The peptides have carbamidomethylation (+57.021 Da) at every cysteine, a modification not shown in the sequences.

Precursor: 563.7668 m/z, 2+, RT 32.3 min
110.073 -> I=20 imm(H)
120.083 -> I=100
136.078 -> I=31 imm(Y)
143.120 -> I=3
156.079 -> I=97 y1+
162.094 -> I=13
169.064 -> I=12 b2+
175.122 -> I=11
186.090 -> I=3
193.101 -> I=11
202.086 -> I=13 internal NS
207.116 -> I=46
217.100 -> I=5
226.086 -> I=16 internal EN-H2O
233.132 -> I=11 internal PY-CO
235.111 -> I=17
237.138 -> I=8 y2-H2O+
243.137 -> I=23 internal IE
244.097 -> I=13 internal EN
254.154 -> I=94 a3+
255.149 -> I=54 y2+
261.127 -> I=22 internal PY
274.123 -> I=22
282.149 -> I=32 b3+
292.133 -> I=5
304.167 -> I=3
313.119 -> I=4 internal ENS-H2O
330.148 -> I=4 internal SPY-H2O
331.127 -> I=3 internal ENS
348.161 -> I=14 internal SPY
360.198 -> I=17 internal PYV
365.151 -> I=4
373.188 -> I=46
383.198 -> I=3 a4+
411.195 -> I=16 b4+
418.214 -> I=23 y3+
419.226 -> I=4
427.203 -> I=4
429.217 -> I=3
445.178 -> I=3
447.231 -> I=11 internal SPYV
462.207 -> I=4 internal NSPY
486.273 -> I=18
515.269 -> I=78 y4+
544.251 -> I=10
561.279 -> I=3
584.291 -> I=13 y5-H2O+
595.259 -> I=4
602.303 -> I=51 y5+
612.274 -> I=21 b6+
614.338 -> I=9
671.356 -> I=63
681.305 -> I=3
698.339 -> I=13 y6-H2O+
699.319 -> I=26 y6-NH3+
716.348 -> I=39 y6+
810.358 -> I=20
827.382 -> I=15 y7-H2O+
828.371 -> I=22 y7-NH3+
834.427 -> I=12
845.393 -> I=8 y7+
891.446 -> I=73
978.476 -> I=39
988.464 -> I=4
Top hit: (pyro)-QGIENSPYVH (very strong, 99%)
Precursor error: +8.8 ppm; Cleavages seen: 8 of 9; From protein: E3 ubiquitin-protein transferase RMND5A (RMND5A, Q9H871); Residues: 243-252; Protein's organism: Homo sapiens; Observed mass: 1125.519 Da; Order taken from the database: Q1-G2

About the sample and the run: Sample organism: Homo sapiens. The technique used to fragment the peptides was HCD.